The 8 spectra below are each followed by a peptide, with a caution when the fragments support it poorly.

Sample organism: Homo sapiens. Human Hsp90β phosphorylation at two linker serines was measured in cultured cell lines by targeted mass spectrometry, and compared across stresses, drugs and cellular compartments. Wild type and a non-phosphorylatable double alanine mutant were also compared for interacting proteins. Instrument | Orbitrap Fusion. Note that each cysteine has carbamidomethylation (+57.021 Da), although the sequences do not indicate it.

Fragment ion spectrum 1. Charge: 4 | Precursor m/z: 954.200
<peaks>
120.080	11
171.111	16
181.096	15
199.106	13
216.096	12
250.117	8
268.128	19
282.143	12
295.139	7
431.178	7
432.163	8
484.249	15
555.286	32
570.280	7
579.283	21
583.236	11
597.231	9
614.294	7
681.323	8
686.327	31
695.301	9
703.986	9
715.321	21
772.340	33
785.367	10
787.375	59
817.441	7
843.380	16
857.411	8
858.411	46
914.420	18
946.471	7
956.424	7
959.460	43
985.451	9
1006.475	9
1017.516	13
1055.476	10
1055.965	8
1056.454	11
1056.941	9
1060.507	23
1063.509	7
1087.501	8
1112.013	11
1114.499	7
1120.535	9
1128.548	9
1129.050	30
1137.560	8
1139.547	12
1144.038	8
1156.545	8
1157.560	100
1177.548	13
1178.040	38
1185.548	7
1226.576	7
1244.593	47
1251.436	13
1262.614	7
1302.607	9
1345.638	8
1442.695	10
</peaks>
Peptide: no reliable match

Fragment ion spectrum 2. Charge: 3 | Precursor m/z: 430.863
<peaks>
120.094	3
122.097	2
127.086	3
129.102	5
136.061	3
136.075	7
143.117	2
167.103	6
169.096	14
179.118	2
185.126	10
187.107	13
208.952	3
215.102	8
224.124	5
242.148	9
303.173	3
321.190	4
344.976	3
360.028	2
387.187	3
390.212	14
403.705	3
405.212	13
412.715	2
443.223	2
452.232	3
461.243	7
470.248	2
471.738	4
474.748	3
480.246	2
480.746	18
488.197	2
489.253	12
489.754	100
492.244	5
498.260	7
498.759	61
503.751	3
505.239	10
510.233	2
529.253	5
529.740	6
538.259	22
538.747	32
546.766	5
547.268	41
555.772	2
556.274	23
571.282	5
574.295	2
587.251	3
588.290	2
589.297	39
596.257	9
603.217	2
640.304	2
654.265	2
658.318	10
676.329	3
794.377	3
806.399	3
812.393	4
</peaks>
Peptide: VDGPR[Label:13C(6)15N(4)]S[Phospho]PSYGR[Label:13C(6)15N(4)]
Certainty: secure, 99%
Could also be: none
Theoretical neutral mass: 1289.5669 Da
Peaks accounted for: y9-H3PO4²⁺ = 489.754, y10-H3PO4²⁺ = 547.268, y5 = 589.297, y9²⁺ = 538.747, a2 = 187.107, y3 = 405.212, y1 = 185.126, y6-H3PO4 = 658.318, y2 = 242.148, y10²⁺ = 596.257, b2 = 215.102, y8-H3PO4²⁺ = 461.243, Y immonium = 136.075, y9-H2O²⁺ = 529.740, y4 = 492.244, y5-H2O = 571.282, internal-GPR[Label:13C(6)15N(4)] = 321.190, y10-H2O²⁺ = 587.251, y7-H3PO4²⁺ = 412.715, y8²⁺ = 510.233

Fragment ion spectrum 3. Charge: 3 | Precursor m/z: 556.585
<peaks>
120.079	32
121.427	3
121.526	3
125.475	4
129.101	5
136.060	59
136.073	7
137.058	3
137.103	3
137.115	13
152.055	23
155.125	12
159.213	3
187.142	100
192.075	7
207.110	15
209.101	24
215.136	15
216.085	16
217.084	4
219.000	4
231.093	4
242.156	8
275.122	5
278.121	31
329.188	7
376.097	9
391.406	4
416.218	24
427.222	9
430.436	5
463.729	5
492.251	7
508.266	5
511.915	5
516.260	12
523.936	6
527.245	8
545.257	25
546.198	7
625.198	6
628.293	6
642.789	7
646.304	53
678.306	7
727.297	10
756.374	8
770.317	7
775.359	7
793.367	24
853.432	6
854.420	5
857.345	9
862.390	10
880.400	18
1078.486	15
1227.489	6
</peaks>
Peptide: TIAHS[Phospho]PTSFTESSSK[Label:13C(6)15N(2)]
Certainty: secure, 99%
Could also be: none
Theoretical neutral mass: 1666.7331 Da
Peaks accounted for: a2 = 187.142, y6 = 646.304, F immonium = 120.079, y5 = 545.257, y7 = 793.367, y4 = 416.218, internal-AH = 209.101, y8 = 880.400, b2 = 215.136, y1-H2O = 137.115, y1 = 155.125, y13²⁺ = 727.297, y8-H2O = 862.390, b8-H2O = 857.345, internal-AHS[Phospho] = 376.097, y2 = 242.156, y5-H2O = 527.245, b7-H2O = 770.317, y13-H3PO4²⁺ = 678.306, y12-H3PO4²⁺ = 642.789, b5-H3PO4 = 492.251, y7-H2O = 775.359, y3 = 329.188, y6-H2O = 628.293, y11-H2O = 1227.489, internal-TE = 231.093

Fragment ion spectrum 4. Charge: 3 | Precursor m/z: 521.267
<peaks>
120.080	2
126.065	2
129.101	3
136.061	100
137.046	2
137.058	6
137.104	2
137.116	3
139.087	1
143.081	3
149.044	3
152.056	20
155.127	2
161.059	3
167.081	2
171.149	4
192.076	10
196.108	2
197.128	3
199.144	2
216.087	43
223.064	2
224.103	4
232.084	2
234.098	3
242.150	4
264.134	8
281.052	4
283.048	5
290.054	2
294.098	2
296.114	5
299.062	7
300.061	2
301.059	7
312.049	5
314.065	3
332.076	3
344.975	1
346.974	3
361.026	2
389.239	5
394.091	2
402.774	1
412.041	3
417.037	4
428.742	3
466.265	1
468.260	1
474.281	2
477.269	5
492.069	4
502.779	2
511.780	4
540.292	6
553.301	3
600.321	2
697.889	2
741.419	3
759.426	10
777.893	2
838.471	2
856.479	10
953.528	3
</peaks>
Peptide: no peptide assigned

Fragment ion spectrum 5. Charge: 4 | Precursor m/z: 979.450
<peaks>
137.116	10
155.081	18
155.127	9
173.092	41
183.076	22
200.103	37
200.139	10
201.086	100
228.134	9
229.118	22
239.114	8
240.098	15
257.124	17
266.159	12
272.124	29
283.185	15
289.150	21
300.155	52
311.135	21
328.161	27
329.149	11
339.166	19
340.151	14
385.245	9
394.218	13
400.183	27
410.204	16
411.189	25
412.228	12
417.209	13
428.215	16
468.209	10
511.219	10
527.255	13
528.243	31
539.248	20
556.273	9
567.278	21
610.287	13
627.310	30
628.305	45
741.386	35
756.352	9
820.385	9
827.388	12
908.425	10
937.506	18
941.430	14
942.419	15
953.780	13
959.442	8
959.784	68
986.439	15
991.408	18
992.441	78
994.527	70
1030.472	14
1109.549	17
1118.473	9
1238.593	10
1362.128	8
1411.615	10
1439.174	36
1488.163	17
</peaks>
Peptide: AEAQQVEALPGPS[Phospho]LDQWHR[Label:13C(6)15N(4)]SAGEEEDGPVLTDEQK[Label:13C(6)15N(2)]
Certainty: uncertain, 60%
Could also be: AEAQQVEALPGPSLDQWHR[Label:13C(6)15N(4)]S[Phospho]AGEEEDGPVLTDEQK[Label:13C(6)15N(2)] (uncertain, 40%)
Peaks accounted for for the leading candidate: b2 = 201.086, y26³⁺ = 992.441, y9 = 994.527, internal-VEA = 300.155, y5 = 628.305, a2 = 173.092, internal-AQ = 200.103, y26-H3PO4²⁺ = 1439.174, y6 = 741.386, b5 = 528.243, b6 = 627.310, b3 = 272.124, internal-AQQ = 328.161, b4 = 400.183, b2-H2O = 183.076, internal-VE = 229.118, internal-EAQ-H2O = 311.135, internal-PG = 155.081, y8 = 937.506, y10 = 1109.549, internal-QQ = 257.124, y26²⁺ = 1488.163, internal-QVEA = 428.215, y2 = 283.185, y4 = 527.255, b6-NH3 = 610.287, y3-H2O = 394.218, b8 = 827.388, y2-NH3 = 266.159, y3 = 412.228, internal-EAQ = 329.149, b5-NH3 = 511.219, y1-H2O = 137.116, internal-QV-CO = 200.139, y11 = 1238.593, b7 = 756.352, y1 = 155.127, internal-QV = 228.134, y24-H3PO4²⁺ = 1362.128

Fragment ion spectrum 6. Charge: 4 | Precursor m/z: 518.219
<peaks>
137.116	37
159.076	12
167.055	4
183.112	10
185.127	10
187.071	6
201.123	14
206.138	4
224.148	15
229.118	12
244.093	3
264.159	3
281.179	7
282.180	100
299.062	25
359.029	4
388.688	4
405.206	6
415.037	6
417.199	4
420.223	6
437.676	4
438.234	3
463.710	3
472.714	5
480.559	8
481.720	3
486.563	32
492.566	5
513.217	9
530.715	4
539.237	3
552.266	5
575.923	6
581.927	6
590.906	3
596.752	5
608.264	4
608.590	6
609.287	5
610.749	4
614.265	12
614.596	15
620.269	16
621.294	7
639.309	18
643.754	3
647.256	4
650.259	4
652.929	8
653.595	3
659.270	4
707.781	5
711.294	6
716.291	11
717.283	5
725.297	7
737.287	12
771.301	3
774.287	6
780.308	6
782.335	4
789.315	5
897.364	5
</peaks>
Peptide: IDASK[Label:13C(6)15N(2)]NEEDEGHSNSS[Phospho]PR[Label:13C(6)15N(4)]
Certainty: probable, 90%
Could also be: IDASK[Label:13C(6)15N(2)]NEEDEGHSNS[Phospho]SPR[Label:13C(6)15N(4)] (outside chance, 10%)
Theoretical neutral mass: 2068.8454 Da
Peaks accounted for for the leading candidate: y2 = 282.180, y6-H3PO4 = 639.309, y16³⁺ = 614.596, internal-SK[Label:13C(6)15N(2)] = 224.148, a2 = 201.123, b2 = 229.118, y6 = 737.287, internal-AS = 159.076, y1 = 185.127, y17³⁺ = 652.929, y13-H3PO4²⁺ = 725.297, internal-DA = 187.071, y13²⁺ = 774.287, y5-H3PO4 = 552.266, y5 = 650.259, y7²⁺ = 437.676, y9²⁺ = 530.715, internal-SK[Label:13C(6)15N(2)]-H2O = 206.138, y8-H3PO4²⁺ = 417.199, y7-H3PO4²⁺ = 388.688, internal-NE = 244.093, y15³⁺ = 590.906, y10-H3PO4²⁺ = 539.237, y9-H3PO4²⁺ = 481.720, y4-H3PO4 = 438.234

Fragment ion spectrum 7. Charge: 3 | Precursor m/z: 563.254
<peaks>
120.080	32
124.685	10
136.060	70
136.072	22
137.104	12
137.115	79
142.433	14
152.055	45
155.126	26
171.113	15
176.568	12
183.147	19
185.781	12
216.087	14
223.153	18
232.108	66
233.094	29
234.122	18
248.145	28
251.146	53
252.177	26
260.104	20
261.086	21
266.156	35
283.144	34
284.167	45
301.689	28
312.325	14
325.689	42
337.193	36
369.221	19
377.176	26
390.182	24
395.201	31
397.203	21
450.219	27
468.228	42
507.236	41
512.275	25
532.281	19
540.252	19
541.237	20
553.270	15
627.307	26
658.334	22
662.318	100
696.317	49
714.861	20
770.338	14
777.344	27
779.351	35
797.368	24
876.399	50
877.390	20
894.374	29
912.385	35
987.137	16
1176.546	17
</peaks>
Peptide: MEK[Label:13C(6)15N(2)]APIDTS[Phospho]DVEEK[Label:13C(6)15N(2)]
Certainty: probable, 90%
Could also be: MEK[Label:13C(6)15N(2)]APIDT[Phospho]SDVEEK[Label:13C(6)15N(2)] (outside chance, 10%)
Theoretical neutral mass: 1686.7394 Da
Peaks accounted for for the leading candidate: y1-H2O = 137.115, b8-H2O = 876.399, y6-H3PO4 = 696.317, y2 = 284.167, b4 = 468.228, internal-EK[Label:13C(6)15N(2)]A = 337.193, y8-H3PO4 = 912.385, y2-H2O = 266.156, b5²⁺ = 283.144, y3-H2O = 395.201, a2 = 233.094, b4-H2O = 450.219, y5 = 627.307, y1 = 155.126, y4 = 512.275, y7-H3PO4 = 797.368, b2 = 261.086, b3 = 397.203, b8-NH3 = 877.390, y13-NH3²⁺ = 770.338

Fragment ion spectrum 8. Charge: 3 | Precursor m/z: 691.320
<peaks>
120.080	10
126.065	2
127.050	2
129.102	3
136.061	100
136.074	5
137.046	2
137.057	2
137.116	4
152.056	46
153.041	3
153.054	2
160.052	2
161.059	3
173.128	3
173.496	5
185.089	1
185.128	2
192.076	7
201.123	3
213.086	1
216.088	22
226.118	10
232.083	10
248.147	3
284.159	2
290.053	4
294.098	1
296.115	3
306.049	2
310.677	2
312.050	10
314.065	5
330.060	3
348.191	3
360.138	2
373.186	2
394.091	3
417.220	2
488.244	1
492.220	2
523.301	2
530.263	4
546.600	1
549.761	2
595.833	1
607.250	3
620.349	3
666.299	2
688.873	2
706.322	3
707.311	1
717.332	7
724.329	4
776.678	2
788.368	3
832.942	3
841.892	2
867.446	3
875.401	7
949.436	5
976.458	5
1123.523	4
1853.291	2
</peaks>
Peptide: no reliable match